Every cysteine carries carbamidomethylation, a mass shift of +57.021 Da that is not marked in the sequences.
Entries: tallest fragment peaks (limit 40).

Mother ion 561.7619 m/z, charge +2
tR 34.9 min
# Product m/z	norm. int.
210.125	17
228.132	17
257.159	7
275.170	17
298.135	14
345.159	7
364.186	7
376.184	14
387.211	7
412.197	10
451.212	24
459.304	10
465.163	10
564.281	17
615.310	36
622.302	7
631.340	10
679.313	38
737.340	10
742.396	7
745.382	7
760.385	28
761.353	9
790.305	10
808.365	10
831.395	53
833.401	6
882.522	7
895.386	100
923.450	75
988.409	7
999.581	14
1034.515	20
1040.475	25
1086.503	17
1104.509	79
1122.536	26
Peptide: QVSEDLM[+15.9949]ER 0.99
Intensity explained: 32%
Backbone bonds with an ion: 4 of 8
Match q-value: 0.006
Neutral mass: 1121.509 Da
Fragment matches: [(210.13, "b2-18"), (228.13, "b2"), (298.14, "b3-17"), (564.28, "y4"), (615.31, "y5-64"), (679.31, "y5"), (808.37, "y6"), (895.39, "y7")]

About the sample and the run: The sample was obtained from Xenopus laevis. Experimental condition: material: chromatin immunoprecipitate from sperm nuclei replicated in egg extract; extract: formaldehyde cross-linked chromatin immunoprecipitation, in-gel tryptic digest. The digestion used trypsin. The experiment used TripleTOF 4600 as its mass spectrometer.